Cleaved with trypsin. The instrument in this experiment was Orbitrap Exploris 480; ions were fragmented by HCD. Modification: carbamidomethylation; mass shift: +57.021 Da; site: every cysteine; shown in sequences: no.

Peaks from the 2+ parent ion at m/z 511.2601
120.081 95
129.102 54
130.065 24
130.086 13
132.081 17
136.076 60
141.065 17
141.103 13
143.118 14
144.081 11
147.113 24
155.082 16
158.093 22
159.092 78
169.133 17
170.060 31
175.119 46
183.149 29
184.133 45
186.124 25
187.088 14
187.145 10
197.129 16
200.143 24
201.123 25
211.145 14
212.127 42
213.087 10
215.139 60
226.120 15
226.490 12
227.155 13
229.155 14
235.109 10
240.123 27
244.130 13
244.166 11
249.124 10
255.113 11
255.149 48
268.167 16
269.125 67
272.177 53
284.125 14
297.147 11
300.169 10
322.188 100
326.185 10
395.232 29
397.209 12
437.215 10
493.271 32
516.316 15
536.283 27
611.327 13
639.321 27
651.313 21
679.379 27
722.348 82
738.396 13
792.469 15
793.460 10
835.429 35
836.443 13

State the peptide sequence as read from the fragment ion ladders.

The precursor has m/z 511.2601 and charge 2+, which gives a neutral mass of 1020.506 Da.

y fragments, read from the C-terminus, starting with one water and one proton (19.018):
y1 175.119: +156.101 = R
y2 322.188: +147.069 = F
y3 437.215: +115.027 = D
y4 536.283: +99.068 = V
y5 651.313: +115.030 = D
y6 722.348: +71.035 = A
y7 835.429: +113.081 = L/I
Spacing between the final y ion and MH+: 186.08 = W

For the matched peptide, WLADVDFR, the calculated mass is 1020.503 Da. The mass differences alone cannot distinguish L from I.

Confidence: 0.99
Assigned peaks:
175.119  y1+
322.188  y2+
437.215  y3+
536.283  y4+
651.313  y5+
722.348  y6+
835.429  y7+
300.169  b2+
158.093  y1-NH3+
272.177  a2+
120.081  Imm-F
159.092  Imm-W